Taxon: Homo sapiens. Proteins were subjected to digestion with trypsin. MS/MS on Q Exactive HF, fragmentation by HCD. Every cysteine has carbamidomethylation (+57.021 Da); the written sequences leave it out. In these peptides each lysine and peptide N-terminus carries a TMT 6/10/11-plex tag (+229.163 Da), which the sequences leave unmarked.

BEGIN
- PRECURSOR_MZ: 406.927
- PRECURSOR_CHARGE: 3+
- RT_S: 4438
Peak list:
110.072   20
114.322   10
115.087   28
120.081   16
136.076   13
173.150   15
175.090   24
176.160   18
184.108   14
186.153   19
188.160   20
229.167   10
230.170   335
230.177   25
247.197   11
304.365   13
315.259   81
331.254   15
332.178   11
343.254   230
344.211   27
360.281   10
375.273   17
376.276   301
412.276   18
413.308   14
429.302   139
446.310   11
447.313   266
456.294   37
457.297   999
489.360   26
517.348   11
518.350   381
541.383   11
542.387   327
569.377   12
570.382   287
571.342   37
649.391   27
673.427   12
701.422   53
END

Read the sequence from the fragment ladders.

Precursor neutral mass is 1217.759 Da (m/z 406.927, charge state 3+).

y series (read from the C-terminus; start 19.018, water plus a proton):
y1 376.276: +357.258 = K(+229.16)
y2 447.313: +71.037 = A
y3 518.350: +71.037 = A
y4 649.391: +131.041 = M
Between the last y ion and the whole peptide (MH+): 569.38 = unidentified residues

The b series goes from the N-terminus, and its starting value is a proton (1.007):
b1 343.254: +342.247 = L/I with the terminal +229.16
b2 457.297: +114.043 = N
b3 570.382: +113.085 = L/I
b4 701.422: +131.040 = M
MH+ less water exceeds the last b ion by 499.33, corresponding to unidentified residues

The match is LNIMAAK (calculated mass 1217.757 Da). The ladders do not distinguish L from I.

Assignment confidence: very high, 99%
Fragment ions: 457.297 (b2), 518.350 (y3), 230.170 (tag ion), 542.387 (a3), 376.276 (y1), 570.382 (b3), 447.313 (y2), 343.254 (b1), 429.302 (a2), 315.259 (a1), 701.422 (b4), 649.391 (y4), 673.427 (a4)